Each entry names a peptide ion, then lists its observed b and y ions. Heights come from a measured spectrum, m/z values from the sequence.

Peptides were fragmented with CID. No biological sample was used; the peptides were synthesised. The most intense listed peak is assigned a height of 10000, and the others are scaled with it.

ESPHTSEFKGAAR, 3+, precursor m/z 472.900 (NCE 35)
159.100;17 (y3^2) | 175.119;89 (y1) | 187.611;74 (y4^2) |
217.082;186 (b2) | 226.100;7 (b4^2) | 246.156;92 (y2) |
251.658;383 (y5^2) | 314.135;17 (b3) | 317.193;180 (y3) |
320.140;21 (b6^2) | 325.193;10000 (y6^2) | 374.215;4119 (y4) |
389.714;100 (y7^2) | 433.230;2292 (y8^2) | 451.194;138 (b4) |
458.196;89 (b8^2) | 483.754;3018 (y9^2) | 502.310;351 (y5) |
522.243;45 (b9^2) | 552.241;874 (b5) | 552.283;874 (y10^2) |
586.273;27 (b11^2) | 600.810;3901 (y11^2) | 639.273;21 (b6) |
644.326;63 (y12^2) | 649.378;132 (y6) | 768.316;615 (b7) |
778.421;15 (y7) | 865.453;23 (y8) | 915.384;77 (b8) |
966.500;20 (y9)

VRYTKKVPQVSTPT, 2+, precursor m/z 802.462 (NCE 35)
256.177;83 (b2) | 318.166;93 (y3) | 405.198;7 (y4) |
419.240;75 (b3) | 438.277;54 (b7^2) | 486.803;9 (b8^2) |
504.266;111 (y5) | 520.288;133 (b4) | 550.832;323 (b9^2) |
593.346;54 (y11^2) | 600.367;1945 (b10^2) | 632.325;122 (y6) |
643.883;793 (b11^2) | 648.383;928 (b5) | 694.406;10000 (b12^2) |
729.378;3169 (y7) | 742.933;837 (b13^2) | 752.928;169 (y13^2) |
776.478;1340 (b6) | 828.446;354 (y8) | 875.546;6069 (b7) |
956.541;416 (y9) | 972.599;163 (b8) | 1084.636;90 (y10) |
1100.657;443 (b9) | 1185.684;83 (y11) | 1199.726;449 (b10) |
1286.758;214 (b11) | 1348.747;164 (y12) | 1387.806;392 (b12)

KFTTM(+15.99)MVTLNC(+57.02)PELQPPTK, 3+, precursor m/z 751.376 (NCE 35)
239.637;94 (b4^2) | 248.160;65 (y2) | 276.171;300 (b2) |
313.154;53 (b5^2) | 342.208;359 (y6^2) | 345.213;371 (y3) |
377.218;273 (b3) | 378.675;328 (b6^2) | 428.209;279 (b7^2) |
442.266;6035 (y4) | 455.256;3430 (y8^2) | 478.266;232 (b4) |
535.271;2196 (y9^2) | 535.275;2196 (b9^2) | 570.325;1171 (y5) |
592.292;2245 (y10^2) | 592.296;2245 (b10^2) | 625.301;246 (b5) |
648.834;1119 (y11^2) | 672.311;9146 (b11^2) | 683.409;1830 (y6) |
699.358;1177 (y12^2) | 720.838;887 (b12^2) | 756.342;404 (b6) |
785.359;729 (b13^2) | 812.451;550 (y7) | 841.901;1266 (b14^2) |
855.410;804 (b7) | 887.930;501 (y15^2) | 905.930;10000 (b15^2) |
909.504;9604 (y8) | 938.454;630 (y16^2) | 954.457;429 (b16^2) |
956.458;1929 (b8) | 988.978;1170 (y17^2) | 1062.512;401 (y18^2) |
1069.535;1899 (y9) | 1069.542;1899 (b9) | 1183.578;1201 (y10) |
1183.585;1201 (b10) | 1343.616;1211 (b11) | 1397.709;41 (y12) |
1440.668;45 (b12) | 1496.778;62 (y13)

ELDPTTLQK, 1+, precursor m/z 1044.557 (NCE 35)
358.161;35 (b3) | 388.255;317 (y3) | 455.214;6 (b4) |
489.303;411 (y4) | 556.261;25 (b5) | 590.351;97 (y5) |
657.309;287 (b6) | 687.404;10000 (y6) | 770.393;1552 (b7) |
802.430;558 (y7) | 898.452;1229 (b8) | 915.515;329 (y8)

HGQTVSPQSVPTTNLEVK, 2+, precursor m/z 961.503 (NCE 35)
323.146;195 (b3) | 375.224;109 (y3) | 424.194;201 (b4) |
488.308;317 (y4) | 511.257;36 (b10^2) | 523.262;1144 (b5) |
544.303;64 (y10^2) | 602.351;293 (y5) | 610.294;1733 (b6) |
610.307;1733 (b12^2) | 660.831;68 (b13^2) | 703.398;341 (y6) |
707.347;100 (b7) | 749.909;45 (y14^2) | 774.394;228 (b15^2) |
800.433;54 (y15^2) | 804.446;237 (y7) | 835.406;667 (b8) |
888.450;229 (b17^2) | 892.973;169 (y17^2) | 901.499;10000 (y8) |
922.438;569 (b9) | 1000.567;897 (y9) | 1021.506;6436 (b10) |
1087.599;798 (y10) | 1118.559;125 (b11) | 1215.658;126 (y11) |
1219.607;290 (b12) | 1312.711;5117 (y12) | 1320.654;245 (b13) |
1399.743;4553 (y13) | 1434.697;287 (b14) | 1498.811;529 (y14) |
1547.781;325 (b15) | 1599.859;583 (y15) | 1676.824;943 (b16) |
1727.917;294 (y16) | 1775.892;270 (b17) | 1784.939;84 (y17)

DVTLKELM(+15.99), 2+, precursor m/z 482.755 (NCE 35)
166.053;590 (y1) | 215.103;2590 (b2) | 279.137;266 (y2) |
279.168;266 (b5^2) | 316.150;1011 (b3) | 325.183;7 (y5^2) |
375.707;1664 (y6^2) | 400.232;118 (b7^2) | 408.180;306 (y3) |
425.241;81 (y7^2) | 429.234;547 (b4) | 536.275;2101 (y4) |
557.329;184 (b5) | 649.359;2228 (y5) | 686.372;315 (b6) |
750.407;10000 (y6) | 799.456;1482 (b7) | 849.475;3 (y7)

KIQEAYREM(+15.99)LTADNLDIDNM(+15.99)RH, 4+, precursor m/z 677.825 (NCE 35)
230.099;132 (y5^3) | 230.110;132 (y3^2) | 242.186;205 (b2) |
250.147;8 (b4^2) | 287.132;1224 (y4^2) | 297.168;14 (b7^3) |
306.136;64 (y7^3) | 312.178;469 (y2) | 340.182;4 (b8^3) |
344.645;495 (y5^2) | 367.198;37 (b6^2) | 370.245;189 (b3) |
381.845;23 (y9^3) | 389.194;30 (b9^3) | 401.187;3525 (y6^2) |
420.188;8 (y10^3) | 426.889;286 (b10^3) | 445.248;126 (b7^2) |
458.701;858 (y7^2) | 459.213;787 (y3) | 460.571;170 (b11^3) |
484.250;49 (b12^3) | 499.287;217 (b4) | 515.243;461 (y8^2) |
515.244;461 (y13^3) | 522.592;43 (b13^3) | 560.607;260 (b14^3) |
564.256;174 (y14^3) | 570.325;152 (b5) | 572.264;1333 (y9^2) |
573.256;2131 (y4) | 583.287;410 (b9^2) | 598.301;614 (b15^3) |
607.270;161 (y15^3) | 629.778;285 (y10^2) | 636.644;269 (b16^3) |
639.829;1102 (b10^2) | 659.304;679 (y16^3) | 665.296;544 (y11^2) |
674.338;6 (b17^3) | 688.283;2869 (y5) | 690.353;1246 (b11^2) |
712.681;141 (b18^3) | 713.658;515 (y17^3) | 715.820;715 (y12^2) |
725.872;1357 (b12^2) | 733.388;171 (b6) | 737.337;1832 (y18^3) |
750.695;139 (b19^3) | 772.362;247 (y13^2) | 780.351;1973 (y19^3) |
783.385;4102 (b13^2) | 799.707;494 (b20^3) | 801.367;3730 (y6) |
823.037;5322 (y20^3) | 840.406;10000 (b14^2) | 845.880;240 (y14^2) |
860.732;6572 (y21^3) | 889.489;222 (b7) | 896.949;1454 (b15^2) |
910.401;140 (y15^2) | 916.394;2742 (y7) | 954.462;9829 (b16^2) |
988.452;87 (y16^2) | 1011.004;436 (b17^2) | 1018.532;97 (b8) |
1029.478;177 (y8) | 1068.518;1461 (b18^2) | 1105.502;88 (y18^2) |
1125.539;116 (b19^2) | 1143.521;63 (y9) | 1165.567;64 (b9) |
1170.023;112 (y19^2) | 1258.548;119 (y10) | 1278.651;121 (b10) |
1329.585;52 (y11) | 1379.699;27 (b11) | 1430.633;17 (y12) |
1450.736;4 (b12) | 1565.763;16 (b13) | 1792.890;3 (b15)

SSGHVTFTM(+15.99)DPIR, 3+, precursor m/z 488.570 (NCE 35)
175.071;1415 (b2) | 175.119;1415 (y1) | 185.079;333 (b4^2) |
193.132;448 (y3^2) | 232.093;152 (b3) | 234.614;141 (b5^2) |
285.138;293 (b6^2) | 288.203;1793 (y2) | 324.163;2169 (y5^2) |
358.672;1321 (b7^2) | 369.152;2319 (b4) | 374.687;4846 (y6^2) |
385.256;6431 (y3) | 409.196;2732 (b8^2) | 448.221;1865 (y7^2) |
468.220;3518 (b5) | 482.713;10000 (b9^2) | 498.745;878 (y8^2) |
500.283;7236 (y4) | 540.227;3408 (b10^2) | 548.279;558 (y9^2) |
569.268;1666 (b6) | 616.808;256 (y10^2) | 645.295;2551 (b12^2) |
645.319;2551 (y11^2) | 647.318;4722 (y5) | 688.835;720 (y12^2) |
716.336;2037 (b7) | 748.366;1572 (y6) | 817.384;1310 (b8) |
895.434;208 (y7) | 964.419;27 (b9) | 996.482;22 (y8) |
1079.446;132 (b10) | 1095.550;5 (y9)

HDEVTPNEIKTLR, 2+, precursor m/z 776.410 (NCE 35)
253.093;1775 (b2) | 288.203;157 (y2) | 340.156;119 (b6^2) |
380.240;54 (y6^2) | 382.136;1018 (b3) | 389.251;686 (y3) |
397.177;431 (b7^2) | 437.261;150 (y7^2) | 461.699;1584 (b8^2) |
481.204;2454 (b4) | 485.788;184 (y8^2) | 517.346;1584 (y4) |
518.241;395 (b9^2) | 536.311;605 (y9^2) | 582.252;2480 (b5) |
582.288;2480 (b10^2) | 585.846;293 (y10^2) | 630.430;3176 (y5) |
650.367;1251 (y11^2) | 679.305;280 (b6) | 707.880;2139 (y12^2) |
759.472;3386 (y6) | 793.348;209 (b7) | 873.515;359 (y7) |
922.390;568 (b8) | 970.568;10000 (y8) | 1035.474;527 (b9) |
1071.616;6724 (y9) | 1163.569;632 (b10) | 1170.684;2056 (y10) |
1264.617;138 (b11) | 1299.727;4045 (y11) | 1377.701;542 (b12) |
1414.754;690 (y12)

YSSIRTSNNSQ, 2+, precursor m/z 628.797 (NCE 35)
234.108;2296 (y2) | 251.103;1832 (b2) | 304.164;30 (b5^2) |
338.135;240 (b3) | 348.151;997 (y3) | 398.203;119 (b7^2) |
403.691;158 (y7^2) | 451.219;702 (b4) | 455.225;275 (b8^2) |
460.233;342 (y8^2) | 462.194;1438 (y4) | 503.749;2542 (y9^2) |
512.246;1816 (b9^2) | 547.265;6348 (y10^2) | 549.226;1512 (y5) |
555.762;5356 (b10^2) | 607.320;7529 (b5) | 650.274;3440 (y6) |
708.367;3125 (b6) | 795.400;4055 (b7) | 806.375;6030 (y7) |
909.442;4871 (b8) | 919.459;1803 (y8) | 1006.491;6353 (y9) |
1023.485;7642 (b9) | 1093.523;2644 (y10) | 1110.517;10000 (b10)

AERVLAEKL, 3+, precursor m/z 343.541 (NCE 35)
132.102;109 (y1) | 179.098;92 (b3^2) | 195.123;40 (y3^2) |
201.087;670 (b2) | 228.632;583 (b4^2) | 230.642;1051 (y4^2) |
260.197;412 (y2) | 285.174;5244 (b5^2) | 287.184;1766 (y5^2) |
320.692;1082 (b6^2) | 336.718;86 (y6^2) | 357.188;670 (b3) |
385.214;155 (b7^2) | 389.239;1683 (y3) | 414.769;4783 (y7^2) |
449.261;156 (b8^2) | 456.257;1884 (b4) | 460.277;10000 (y4) |
479.290;2537 (y8^2) | 569.341;730 (b5) | 573.361;811 (y5) |
640.378;72 (b6) | 672.429;25 (y6) | 769.420;74 (b7)

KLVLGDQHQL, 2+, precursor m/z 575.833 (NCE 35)
242.186;2554 (b2) | 256.184;21 (b5^2) | 260.160;600 (y2) |
341.255;1116 (b3) | 349.167;23 (y6^2) | 397.219;698 (y3) |
405.709;77 (y7^2) | 446.256;1255 (b8^2) | 454.339;3938 (b4) |
455.243;1332 (y8^2) | 510.285;10000 (b9^2) | 525.278;2363 (y4) |
626.387;5757 (b6) | 640.305;737 (y5) | 697.326;3596 (y6) |
754.446;842 (b7) | 810.410;4331 (y7) | 891.505;5396 (b8) |
909.479;4390 (y8) | 1019.563;13 (b9) | 1022.563;1595 (y9)